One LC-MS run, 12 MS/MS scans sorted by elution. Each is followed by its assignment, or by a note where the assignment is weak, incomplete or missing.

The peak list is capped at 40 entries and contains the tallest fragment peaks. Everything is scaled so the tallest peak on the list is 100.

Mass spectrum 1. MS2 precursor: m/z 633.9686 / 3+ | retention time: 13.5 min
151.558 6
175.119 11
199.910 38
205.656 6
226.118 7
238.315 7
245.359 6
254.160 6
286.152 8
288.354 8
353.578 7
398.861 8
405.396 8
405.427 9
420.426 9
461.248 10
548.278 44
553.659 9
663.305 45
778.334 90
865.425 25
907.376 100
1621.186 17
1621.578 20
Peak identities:
175.119,y1 +R
461.248,y4 +SAQ
548.278,y5 +S
663.305,y6 +D
778.334,y7 +D
907.376,y8 +E
865.425,b8
286.152,y2-NH3
226.118,internal-PQ
254.160,internal-PR
Matches:
  APRPQSNNKEDDSSAQR [very likely, 90%]
Mass error: +0.5 ppm
Bond coverage: 7 of 16
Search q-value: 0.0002

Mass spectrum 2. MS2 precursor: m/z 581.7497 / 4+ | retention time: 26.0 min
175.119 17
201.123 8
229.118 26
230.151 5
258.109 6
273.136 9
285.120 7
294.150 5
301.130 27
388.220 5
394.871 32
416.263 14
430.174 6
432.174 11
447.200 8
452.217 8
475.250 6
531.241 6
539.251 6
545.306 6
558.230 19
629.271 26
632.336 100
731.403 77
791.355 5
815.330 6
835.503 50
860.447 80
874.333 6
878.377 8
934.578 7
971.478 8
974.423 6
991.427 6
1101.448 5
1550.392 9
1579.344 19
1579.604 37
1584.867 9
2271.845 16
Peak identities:
294.150,y2 +M(+15.99)K
452.217,y4 +SA
539.251,y5 +S
301.130,b2 +HY
430.174,b3 +E
558.230,b4 +Q
629.271,b5 +A
815.330,b7 +AD
230.151,y2-CH4SO
388.220,y4-CH4SO
475.250,y5-CH4SO
273.136,a2
Matches:
  HYEQAADYYKGEESNSSAM(+15.99)K [very likely, 90%]
Mass error: -0.1 ppm
Bond coverage: 8 of 19
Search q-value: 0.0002
Looks chimeric with: SSQEVSELQR (2+, m/z 581.79): y1 175.119, y3 416.263, b4 432.174, b5 531.241, y4 545.306, y5 632.336, y6 731.403, y7 860.447

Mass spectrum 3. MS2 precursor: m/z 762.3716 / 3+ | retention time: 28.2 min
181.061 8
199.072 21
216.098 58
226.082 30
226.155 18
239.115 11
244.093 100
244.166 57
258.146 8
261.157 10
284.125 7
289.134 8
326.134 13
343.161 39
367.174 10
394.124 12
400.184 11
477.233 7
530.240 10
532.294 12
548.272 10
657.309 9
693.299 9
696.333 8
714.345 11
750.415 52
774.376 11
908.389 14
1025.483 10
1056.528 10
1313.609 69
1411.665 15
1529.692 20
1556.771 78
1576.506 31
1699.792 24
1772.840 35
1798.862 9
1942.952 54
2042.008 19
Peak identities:
244.166,y2 +PK
532.294,y4 +C(+57.02)K
1556.771,y13
1772.840,y15 +SE
1942.952,y17 +GL
2042.008,y18 +V
244.093,b2 +NE
343.161,b3 +V
400.184,b4 +G
226.155,y2-H2O
226.082,b2-H2O
326.134,b3-NH3
216.098,a2
258.146,internal-GLS
289.134,internal-C(+57.02)K
Matches:
  NEVGLSEPC(+57.02)TANRPVEC(+57.02)KPK [very likely, 90%]
Mass error: -0.5 ppm
Bond coverage: 7 of 19
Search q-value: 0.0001
Looks chimeric with: THQYYSQYEC(+57.02)SC(+57.02)QATDNK (3+, m/z 761.64): b2 239.115, y2 261.157, b3 367.174, y4 477.233, b4 530.240, y5 548.272, b5 693.299, b7 908.389

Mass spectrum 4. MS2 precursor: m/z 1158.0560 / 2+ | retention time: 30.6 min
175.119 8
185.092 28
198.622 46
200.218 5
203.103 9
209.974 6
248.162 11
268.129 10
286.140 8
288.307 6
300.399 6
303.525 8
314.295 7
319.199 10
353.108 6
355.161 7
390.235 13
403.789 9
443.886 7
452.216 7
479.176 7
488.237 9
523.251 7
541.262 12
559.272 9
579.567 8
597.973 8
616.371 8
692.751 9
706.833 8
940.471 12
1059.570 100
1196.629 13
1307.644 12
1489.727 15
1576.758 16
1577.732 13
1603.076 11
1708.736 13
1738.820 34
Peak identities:
248.162,y2 +TK
319.199,y3 +A
390.235,y4 +A
1059.570,y10
1196.629,y11 +H
1738.820,y15
203.103,b2 +TT
185.092,b2-H2O
286.140,b3-H2O
488.237,b5-H2O
559.272,b6-H2O
1708.736,b15-NH3
Matches:
  TTTTTAYSYEHPDKESLAATK [very likely, 90%]
Mass error: +0.4 ppm
Bond coverage: 7 of 20
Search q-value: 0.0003

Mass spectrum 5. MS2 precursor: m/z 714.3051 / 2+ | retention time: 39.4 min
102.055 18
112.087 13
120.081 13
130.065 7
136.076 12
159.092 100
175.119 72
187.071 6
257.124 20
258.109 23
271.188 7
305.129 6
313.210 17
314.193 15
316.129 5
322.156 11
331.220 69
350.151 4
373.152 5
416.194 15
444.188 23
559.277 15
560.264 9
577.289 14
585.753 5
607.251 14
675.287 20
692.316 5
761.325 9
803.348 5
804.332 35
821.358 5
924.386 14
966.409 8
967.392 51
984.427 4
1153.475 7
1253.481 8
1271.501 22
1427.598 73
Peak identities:
175.119,y1 +R
331.220,y2 +R
577.289,y4 +MD
692.316,y5 +D
821.358,y6 +E
984.427,y7 +Y
585.753,y8++ +W
258.109,b3 +AGE
444.188,b4 +W
607.251,b5 +Y
1253.481,b10
313.210,y2-H2O
314.193,y2-NH3
559.277,y4-H2O
560.264,y4-NH3
675.287,y5-NH3
803.348,y6-H2O
804.332,y6-NH3
966.409,y7-H2O
967.392,y7-NH3
1153.475,y8-NH3
416.194,a4
1427.598,prec
187.071,internal-GE
316.129,internal-EW
322.156,internal-WY-CO
350.151,internal-WY
373.152,internal-GEW
102.055,E immonium
112.087,R-NH3 immonium
136.076,Y immonium
159.092,W immonium
Matches:
  AGEWYEDMDRR [near certain, 99%]
Mass error: +1.5 ppm
Bond coverage: 7 of 10
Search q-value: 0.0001

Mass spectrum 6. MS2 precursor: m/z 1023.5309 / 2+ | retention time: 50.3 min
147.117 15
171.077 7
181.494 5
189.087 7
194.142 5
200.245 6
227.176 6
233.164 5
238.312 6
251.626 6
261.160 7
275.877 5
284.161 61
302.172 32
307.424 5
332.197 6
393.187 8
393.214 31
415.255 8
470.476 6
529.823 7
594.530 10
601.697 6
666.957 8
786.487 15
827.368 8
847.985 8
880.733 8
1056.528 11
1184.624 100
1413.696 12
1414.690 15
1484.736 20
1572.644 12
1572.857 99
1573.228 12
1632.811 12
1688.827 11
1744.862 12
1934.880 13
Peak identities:
786.487,y7
1184.624,y11
1413.696,y13 +ND
1484.736,y14 +A
189.087,b2 +ST
302.172,b3 +I
415.255,b4 +I
171.077,b2-H2O
284.161,b3-H2O
227.176,internal-II
233.164,internal-IF-CO
261.160,internal-IF
332.197,internal-IFA
1414.690,y13 isotope
Matches:
  STIIFANDPDADRLAVAEK [very likely, 90%]
Mass error: +2.1 ppm
Bond coverage: 7 of 18
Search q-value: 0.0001

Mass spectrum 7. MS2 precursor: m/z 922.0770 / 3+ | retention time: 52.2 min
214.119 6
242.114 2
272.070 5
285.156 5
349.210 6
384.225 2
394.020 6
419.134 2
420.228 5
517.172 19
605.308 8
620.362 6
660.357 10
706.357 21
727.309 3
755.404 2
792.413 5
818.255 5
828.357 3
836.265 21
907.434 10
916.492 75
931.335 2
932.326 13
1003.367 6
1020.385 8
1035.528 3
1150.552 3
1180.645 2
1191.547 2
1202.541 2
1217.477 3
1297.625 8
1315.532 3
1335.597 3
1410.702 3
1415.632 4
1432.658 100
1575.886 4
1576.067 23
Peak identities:
420.228,y3 +C(+57.02)LK
605.308,y5 +GQ
706.357,y6 +T
916.492,y8 +PI
1191.547,y10 +C(+57.02)D
1335.597,y12 +GS
1432.658,y13 +P
836.265,b7
1020.385,b9 +IA
1415.632,y13-NH3
272.070,b2-NH3
818.255,b7-H2O
931.335,b8-H2O
932.326,b8-NH3
1003.367,b9-NH3
1315.532,b12-NH3
214.119,internal-VN
242.114,internal-PGS
285.156,internal-GNI
384.225,internal-AVNV
419.134,internal-C(+57.02)SGN
517.172,internal-PGSC(+57.02)D
Matches:
  QC(+57.02)EC(+57.02)SGNIAVNVPGSC(+57.02)DPITGQC(+57.02)LK [very likely, 90%]
Mass error: +0.3 ppm
Bond coverage: 9 of 24
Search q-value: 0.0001
Looks chimeric with: EAFSLFDKDGDGTITTK (2+, m/z 922.95): y3 349.210, y6 620.362, y8 792.413, y9 907.434, y10 1035.528, y11 1150.552, y12 1297.625, y13 1410.702

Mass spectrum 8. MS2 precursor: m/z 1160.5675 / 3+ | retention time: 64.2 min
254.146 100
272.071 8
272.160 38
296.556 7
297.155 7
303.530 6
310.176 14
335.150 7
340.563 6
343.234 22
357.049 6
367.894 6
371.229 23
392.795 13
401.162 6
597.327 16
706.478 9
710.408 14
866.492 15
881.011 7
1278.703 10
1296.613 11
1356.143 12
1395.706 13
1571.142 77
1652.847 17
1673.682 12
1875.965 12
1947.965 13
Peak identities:
310.176,y2 +YK
597.327,y5 +SSI
710.408,y6 +L
866.492,y8 +GV
1395.706,y13
1652.847,y16 +GTV
1947.965,y19 +ASH
272.160,b3 +VTA
371.229,b4 +V
343.234,a4
Matches:
  VTAVQC(+57.02)IDSDGLC(+57.02)IASHGTVNDQTAGVLSSIYK [very likely, 90%]
Mass error: +2.8 ppm
Bond coverage: 9 of 32
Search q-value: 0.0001

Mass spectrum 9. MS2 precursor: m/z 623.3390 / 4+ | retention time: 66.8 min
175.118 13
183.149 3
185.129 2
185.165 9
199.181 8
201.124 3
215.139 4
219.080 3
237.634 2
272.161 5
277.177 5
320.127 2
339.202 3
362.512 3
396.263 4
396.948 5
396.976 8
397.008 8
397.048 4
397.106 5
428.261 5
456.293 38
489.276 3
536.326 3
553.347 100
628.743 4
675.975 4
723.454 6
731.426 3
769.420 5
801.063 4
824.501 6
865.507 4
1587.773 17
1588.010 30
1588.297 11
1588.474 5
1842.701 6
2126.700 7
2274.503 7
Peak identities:
175.118,y1 +R
456.293,y4 +PAL
553.347,y5 +P
277.177,y5++
723.454,y7 +GI
824.501,y8 +T
219.080,b2 +AM(+15.99)
320.127,b3 +T
185.129,internal-AL
215.139,internal-LT
272.161,internal-LTG
Matches:
  AM(+15.99)TKFNHFLGKFDLTGIPPALR [very likely, 90%]
Mass error: +0.6 ppm
Bond coverage: 7 of 21
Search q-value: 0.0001

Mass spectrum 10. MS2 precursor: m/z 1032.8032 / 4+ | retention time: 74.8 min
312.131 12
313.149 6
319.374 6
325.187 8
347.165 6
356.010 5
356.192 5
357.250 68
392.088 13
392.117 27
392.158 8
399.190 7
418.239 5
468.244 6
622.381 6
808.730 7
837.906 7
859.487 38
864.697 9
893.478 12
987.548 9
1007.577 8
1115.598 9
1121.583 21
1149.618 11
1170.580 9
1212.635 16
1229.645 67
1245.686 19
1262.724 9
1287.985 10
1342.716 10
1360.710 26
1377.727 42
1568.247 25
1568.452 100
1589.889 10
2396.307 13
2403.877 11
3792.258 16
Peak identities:
357.250,y3 +LPK
859.487,y8
987.548,y9 +Q
1115.598,y10 +Q
1229.645,y11 +N
1342.716,y12 +I
1149.618,b10
1262.724,b11 +I
1377.727,b12 +D
1212.635,y11-NH3
1245.686,b11-NH3
1360.710,b12-NH3
313.149,internal-PNT
325.187,internal-PIN
356.192,internal-INQ
468.244,internal-PLEQ
Matches:
  QKPNTPLEQIIDPINSQSINLINQSINQQSNSTILPK [very likely, 90%]
Mass error: -0.6 ppm
Bond coverage: 9 of 36
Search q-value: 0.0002

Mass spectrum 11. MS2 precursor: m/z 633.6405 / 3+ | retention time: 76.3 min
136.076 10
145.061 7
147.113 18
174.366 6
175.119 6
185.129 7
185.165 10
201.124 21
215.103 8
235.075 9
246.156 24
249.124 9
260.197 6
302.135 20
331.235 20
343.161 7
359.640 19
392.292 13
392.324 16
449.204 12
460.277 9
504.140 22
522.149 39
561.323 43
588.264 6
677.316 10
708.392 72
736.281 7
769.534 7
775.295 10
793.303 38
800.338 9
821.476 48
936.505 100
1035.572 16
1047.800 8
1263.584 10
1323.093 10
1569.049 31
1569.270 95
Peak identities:
147.113,y1 +K
260.197,y2 +I
331.235,y3 +A
460.277,y4 +E
561.323,y5 +T
708.392,y6 +F
821.476,y7 +L
936.505,y8 +D
1035.572,y9 +V
235.075,b2 +M(+15.99)S
522.149,b5 +DGD
736.281,b7 +LT
793.303,b8 +G
504.140,b5-H2O
775.295,b8-H2O
800.338,b9-CH4SO
185.129,internal-AI
215.103,internal-VD
249.124,internal-FT
302.135,internal-TEA
343.161,internal-GAVD
449.204,internal-FTEA
Matches:
  M(+15.99)SDGDLTGAVDLFTEAIK [near certain, 99%]
Mass error: +0.9 ppm
Bond coverage: 13 of 17
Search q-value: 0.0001

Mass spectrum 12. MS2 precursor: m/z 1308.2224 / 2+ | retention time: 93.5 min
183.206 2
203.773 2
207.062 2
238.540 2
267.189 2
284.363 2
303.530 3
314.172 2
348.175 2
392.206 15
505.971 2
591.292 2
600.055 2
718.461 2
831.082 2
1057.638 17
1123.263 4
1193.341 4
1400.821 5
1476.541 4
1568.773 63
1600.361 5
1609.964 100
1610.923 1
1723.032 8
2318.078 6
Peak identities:
718.461,y6
1057.638,y9 +PLE
1609.964,y14
1723.032,y15 +L
314.172,b3 +AEL
Matches:
  AELATDEYLPITQLPLEGFILLR [toss-up, 60%]

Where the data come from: Species of origin: Schistosoma mansoni. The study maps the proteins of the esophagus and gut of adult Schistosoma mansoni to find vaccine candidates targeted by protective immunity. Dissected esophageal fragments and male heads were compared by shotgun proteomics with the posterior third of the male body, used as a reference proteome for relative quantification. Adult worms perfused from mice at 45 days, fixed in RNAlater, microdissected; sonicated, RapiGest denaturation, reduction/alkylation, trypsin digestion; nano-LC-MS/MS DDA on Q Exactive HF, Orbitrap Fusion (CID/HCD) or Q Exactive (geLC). Sample details: material: esophageal fragment; time: adult, 45 days after mouse infection. Digestion of the proteins employed trypsin.